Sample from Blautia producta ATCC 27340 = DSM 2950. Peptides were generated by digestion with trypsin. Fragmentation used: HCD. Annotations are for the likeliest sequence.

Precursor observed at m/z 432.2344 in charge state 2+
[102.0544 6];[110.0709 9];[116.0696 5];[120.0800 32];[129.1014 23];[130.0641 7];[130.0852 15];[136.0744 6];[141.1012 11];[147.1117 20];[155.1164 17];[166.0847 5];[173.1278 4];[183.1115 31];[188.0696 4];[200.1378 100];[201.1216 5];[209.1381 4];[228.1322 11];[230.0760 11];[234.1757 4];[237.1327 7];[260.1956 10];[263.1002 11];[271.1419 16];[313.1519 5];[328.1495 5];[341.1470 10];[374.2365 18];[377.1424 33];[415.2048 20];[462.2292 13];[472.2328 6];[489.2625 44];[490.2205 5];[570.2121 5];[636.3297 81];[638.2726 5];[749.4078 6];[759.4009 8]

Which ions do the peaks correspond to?
ion	m/z
y1 +K	147.1117
y2 +I	260.1956
y3 +N	374.2365
y4 +D	489.2625
y5 +F	636.3297
y6 +L	749.4078
b2 +NL	228.1322
b4 +FD	490.2205
y1-H2O	129.1014
y1-NH3	130.0852
y4-NH3	472.2328
a2	200.1378
a4	462.2292
int. DN	230.0760
int. FD	263.1002
int. FDN	377.1424
Imm-F	120.0800

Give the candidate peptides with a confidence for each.
NLFDNIK, very strong, 99%

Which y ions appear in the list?
y1, y2, y3, y4, y5 and y6.